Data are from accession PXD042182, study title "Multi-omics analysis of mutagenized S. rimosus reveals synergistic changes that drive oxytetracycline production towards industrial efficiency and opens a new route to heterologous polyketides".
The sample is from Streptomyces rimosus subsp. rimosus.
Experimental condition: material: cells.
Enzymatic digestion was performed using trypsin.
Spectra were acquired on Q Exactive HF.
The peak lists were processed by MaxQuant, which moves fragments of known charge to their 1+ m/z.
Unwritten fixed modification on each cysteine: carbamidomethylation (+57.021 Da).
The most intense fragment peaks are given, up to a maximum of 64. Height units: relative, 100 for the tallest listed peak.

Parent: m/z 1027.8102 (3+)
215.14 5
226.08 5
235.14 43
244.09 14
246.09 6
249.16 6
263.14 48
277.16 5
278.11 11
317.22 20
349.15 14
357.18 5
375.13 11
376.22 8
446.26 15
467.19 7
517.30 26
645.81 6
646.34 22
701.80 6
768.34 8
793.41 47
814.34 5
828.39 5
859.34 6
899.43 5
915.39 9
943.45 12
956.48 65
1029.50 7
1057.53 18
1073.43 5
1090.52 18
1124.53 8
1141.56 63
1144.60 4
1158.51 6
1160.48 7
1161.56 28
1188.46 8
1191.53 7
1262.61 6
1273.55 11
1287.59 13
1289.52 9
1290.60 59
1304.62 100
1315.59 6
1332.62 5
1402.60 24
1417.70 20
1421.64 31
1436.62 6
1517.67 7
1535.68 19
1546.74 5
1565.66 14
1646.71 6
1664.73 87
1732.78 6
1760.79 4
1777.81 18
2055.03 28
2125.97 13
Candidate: VYLTDVDHFAEMNEIYNAYFEAEGLK (99%)
Molecular formula: C141H201N31O45S; Intensity explained: 80%; Cleavages seen: 17 of 25; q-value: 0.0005; Protein: Enamine/imine deaminase (yabJ2, A0ABY3Z058); Location: 83-108
Interpreted peaks:
* 1304.62 = y11
* 1664.73 = b14
* 956.48 = y8
* 1141.56 = y10
* 1290.60 = b11
* 263.14 = b2
* 793.41 = y7
* 235.14 = a2
* 1421.64 = b12
* 1161.56 = b10
* 517.30 = y5
* 646.34 = y6
* 1417.70 = y12
* 317.22 = y3
* 1535.68 = b13
* 1090.52 = b9
* 1777.81 = b15
* 446.26 = y4
* 349.15 = int YNA
* 244.09 = int NE
* 1287.59 = y11-NH3
* 2125.97 = b18
* 943.45 = b8
* 375.13 = int EMN
* 278.11 = int YN
* 376.22 = b3
* 1124.53 = y10-NH3
* 1517.67 = b13-H2O
* 1262.61 = a11
* 249.16 = int YL-CO
* 1646.71 = b14-H2O
* 246.09 = int MN
* 645.81 = b11++
* 357.18 = int NEI
* 226.08 = int NE-H2O
* 1546.74 = y13
* 277.16 = int YL
* 215.14 = int LT
* 1760.79 = b15-NH3